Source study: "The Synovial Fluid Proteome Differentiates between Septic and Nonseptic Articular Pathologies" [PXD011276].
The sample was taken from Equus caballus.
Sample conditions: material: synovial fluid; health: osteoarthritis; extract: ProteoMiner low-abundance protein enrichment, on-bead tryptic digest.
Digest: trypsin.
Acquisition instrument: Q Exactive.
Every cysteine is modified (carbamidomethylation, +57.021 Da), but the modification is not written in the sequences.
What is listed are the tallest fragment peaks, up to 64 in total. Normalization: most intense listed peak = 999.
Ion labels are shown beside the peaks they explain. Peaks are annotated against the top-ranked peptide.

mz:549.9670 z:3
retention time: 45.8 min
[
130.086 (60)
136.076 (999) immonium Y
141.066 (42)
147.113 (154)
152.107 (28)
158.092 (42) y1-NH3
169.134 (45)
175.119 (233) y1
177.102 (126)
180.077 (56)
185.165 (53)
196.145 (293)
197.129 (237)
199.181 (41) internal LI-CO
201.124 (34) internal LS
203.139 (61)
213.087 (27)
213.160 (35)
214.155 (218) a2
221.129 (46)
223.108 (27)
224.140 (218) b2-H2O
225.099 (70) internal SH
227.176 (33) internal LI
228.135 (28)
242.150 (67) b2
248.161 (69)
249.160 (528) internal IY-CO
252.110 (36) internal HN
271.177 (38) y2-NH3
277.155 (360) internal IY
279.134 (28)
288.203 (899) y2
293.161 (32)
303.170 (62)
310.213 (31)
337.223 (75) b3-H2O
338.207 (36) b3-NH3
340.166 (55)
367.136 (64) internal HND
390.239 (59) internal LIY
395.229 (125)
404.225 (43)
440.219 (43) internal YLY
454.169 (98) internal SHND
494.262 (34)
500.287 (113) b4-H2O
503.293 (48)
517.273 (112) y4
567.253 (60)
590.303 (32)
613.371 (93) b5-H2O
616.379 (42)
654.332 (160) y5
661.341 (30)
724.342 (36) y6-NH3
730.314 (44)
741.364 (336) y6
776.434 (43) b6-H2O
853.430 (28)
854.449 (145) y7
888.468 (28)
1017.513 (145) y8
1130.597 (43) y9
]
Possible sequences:
1. QLIYLYLSHNDIR [99%]
Modified residues: none | Elemental formula: C76H118N20O21 | Share of listed intensity explained: 72% | Bond coverage: 9 of 12 | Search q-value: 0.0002 | Protein: Chondroadherin (CHAD, A0A9L0TS53) | Residues: 100-112 | Species: Equus caballus | Neutral mass: 1646.879 Da